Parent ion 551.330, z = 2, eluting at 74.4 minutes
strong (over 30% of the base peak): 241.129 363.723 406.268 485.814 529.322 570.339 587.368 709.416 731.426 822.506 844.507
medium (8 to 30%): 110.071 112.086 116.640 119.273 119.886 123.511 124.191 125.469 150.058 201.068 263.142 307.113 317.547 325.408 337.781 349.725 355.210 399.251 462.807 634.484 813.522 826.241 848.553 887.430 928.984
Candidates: {"TRLAQRLIM": "99%"}
PTMs: none | Formula: C47H88N16O12S | Intensity explained: 42% | Cleavages seen: 6 of 8 | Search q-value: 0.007 | Protein match: Sterol regulatory element-binding protein cleavage-activating protein (SCAP, Q12770) | Location: 513-521
What each peak is: 150.058 = y1 +M, 263.142 = y2 +I, 731.426 = y6, 844.507 = y7 +L, 570.339 = b5, 363.723 = b6++ +R, 241.129 = b2-NH3, 709.416 = b6-NH3, 355.210 = b6-NH3++, 822.506 = b7-NH3, 112.086 = Imm-R-NH3

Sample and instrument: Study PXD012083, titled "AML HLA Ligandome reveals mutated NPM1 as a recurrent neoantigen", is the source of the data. The sample analysed here came from Homo sapiens. Sample details: material: peripheral blood mononuclear cells; clinical group: acute myeloid leukemia; extract: HLA-bound peptides (immunoprecipitation). There was no protease digestion in this experiment. Precursors were fragmented using HCD.